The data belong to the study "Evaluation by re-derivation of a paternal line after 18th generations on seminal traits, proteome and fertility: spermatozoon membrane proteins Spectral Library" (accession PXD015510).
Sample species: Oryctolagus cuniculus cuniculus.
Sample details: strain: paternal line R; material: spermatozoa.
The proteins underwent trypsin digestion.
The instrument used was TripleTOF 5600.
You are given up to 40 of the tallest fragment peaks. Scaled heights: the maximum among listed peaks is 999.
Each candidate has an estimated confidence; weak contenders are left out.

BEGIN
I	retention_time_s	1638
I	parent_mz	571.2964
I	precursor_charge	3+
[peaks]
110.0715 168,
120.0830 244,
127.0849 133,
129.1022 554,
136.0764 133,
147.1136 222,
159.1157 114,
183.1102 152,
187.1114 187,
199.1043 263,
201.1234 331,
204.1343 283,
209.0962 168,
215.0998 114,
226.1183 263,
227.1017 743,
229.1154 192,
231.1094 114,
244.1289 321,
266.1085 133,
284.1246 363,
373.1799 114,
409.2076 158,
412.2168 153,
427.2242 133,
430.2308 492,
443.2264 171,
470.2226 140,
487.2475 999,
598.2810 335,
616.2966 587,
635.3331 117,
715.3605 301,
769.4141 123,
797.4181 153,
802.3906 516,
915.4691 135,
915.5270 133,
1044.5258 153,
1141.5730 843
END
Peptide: LDVDKPEISVEGPEGK (very strong, 99%)
Modified residues: none | Elemental formula: C74H122N18O28 | Calculated mass: 1710.8676 Da | Precursor error: -0.1 ppm | Matched intensity: 74%
Peak identities: 129.1022 y1-H2O; 147.1136 y1; 187.1114 y2-NH3; 201.1234 a2; 204.1343 y2; 227.1017 int. PE; 229.1154 b2; 244.1289 y5^2; 284.1246 int. EGP; 412.2168 y4-H2O; 430.2308 y4; 470.2226 y5-NH3; 487.2475 y5; 598.2810 y6-H2O; 616.2966 y6; 635.3331 y12^2; 715.3605 y7; 797.4181 b7; 802.3906 y8; 915.4691 y9; 1044.5258 y10; 1141.5730 y11